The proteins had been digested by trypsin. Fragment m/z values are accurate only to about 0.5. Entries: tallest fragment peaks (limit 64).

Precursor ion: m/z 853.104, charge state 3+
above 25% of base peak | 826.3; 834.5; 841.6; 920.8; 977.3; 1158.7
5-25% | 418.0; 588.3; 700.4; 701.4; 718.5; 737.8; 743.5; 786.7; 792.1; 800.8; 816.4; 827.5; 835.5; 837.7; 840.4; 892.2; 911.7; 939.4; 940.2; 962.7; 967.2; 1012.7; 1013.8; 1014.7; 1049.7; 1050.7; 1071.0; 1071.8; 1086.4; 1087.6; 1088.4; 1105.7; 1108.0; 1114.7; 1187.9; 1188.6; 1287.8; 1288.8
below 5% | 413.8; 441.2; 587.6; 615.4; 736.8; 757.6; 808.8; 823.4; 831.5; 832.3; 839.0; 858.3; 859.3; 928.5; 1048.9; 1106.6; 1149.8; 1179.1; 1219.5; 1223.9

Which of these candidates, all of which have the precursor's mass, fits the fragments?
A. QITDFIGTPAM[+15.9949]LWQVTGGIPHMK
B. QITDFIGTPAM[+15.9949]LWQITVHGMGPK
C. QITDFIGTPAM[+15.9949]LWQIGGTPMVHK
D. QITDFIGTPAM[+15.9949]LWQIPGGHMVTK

Choice D (QITDFIGTPAM[+15.9949]LWQIPGGHMVTK). Count the b and y ions that match: 11 for A, 12 for B, 12 for C and 14 for D.

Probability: 0.98
Annotated peaks: 441.2 b4-NH3; 588.3 b5-NH3; 615.4 y5; 700.4 b6-H2O; 701.4 b6-NH3; 718.5 b6; 826.3 y8; 827.5 y8 isotope; 841.6 y15 2+; 892.2 y16 2+; 920.8 y17 2+; 939.4 y9; 977.3 y18 2+; 1050.7 y19 2+; 1108.0 y20 2+; 1158.7 y21 2+